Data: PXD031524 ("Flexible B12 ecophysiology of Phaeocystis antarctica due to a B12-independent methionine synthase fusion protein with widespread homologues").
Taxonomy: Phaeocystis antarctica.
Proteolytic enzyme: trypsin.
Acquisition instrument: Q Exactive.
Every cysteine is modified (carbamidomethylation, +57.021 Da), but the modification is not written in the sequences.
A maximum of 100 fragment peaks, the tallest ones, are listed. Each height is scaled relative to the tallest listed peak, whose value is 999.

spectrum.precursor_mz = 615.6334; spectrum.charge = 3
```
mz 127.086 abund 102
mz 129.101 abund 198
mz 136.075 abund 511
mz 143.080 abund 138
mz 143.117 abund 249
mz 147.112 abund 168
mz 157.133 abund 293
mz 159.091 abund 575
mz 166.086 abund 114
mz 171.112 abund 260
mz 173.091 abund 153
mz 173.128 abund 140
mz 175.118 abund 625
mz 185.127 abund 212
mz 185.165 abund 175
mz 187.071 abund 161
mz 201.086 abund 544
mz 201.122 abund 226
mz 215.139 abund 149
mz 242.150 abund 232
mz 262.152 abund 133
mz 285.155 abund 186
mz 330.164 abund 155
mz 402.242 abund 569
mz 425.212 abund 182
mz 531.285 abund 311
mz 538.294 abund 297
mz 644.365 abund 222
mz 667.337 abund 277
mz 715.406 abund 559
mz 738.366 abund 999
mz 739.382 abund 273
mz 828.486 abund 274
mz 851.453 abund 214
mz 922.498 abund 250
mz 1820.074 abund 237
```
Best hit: AVAMM[Oxidation]SNTTAIAELYSR (confidence 0.55); else AVAM[Oxidation]MSNTTAIAELYSR (confidence 0.40)
The site of the modification is ambiguous.
Protein match: Tubulin/FtsZ 2-layer sandwich domain-containing protein (PANT1444_LOCUS2142, A0A7S0HDG0)
Fragment matches, taking the likeliest candidate:
imm Y 136.075
a2 143.117
internal AI-CO 157.133
b2 171.112
internal TA 173.091
y1 175.118
internal AI 185.127
internal AE 201.086
b3 242.150
y2 262.152
y3 425.212
y4 538.294
y5 667.337
y6 738.366
y7 851.453
y8 922.498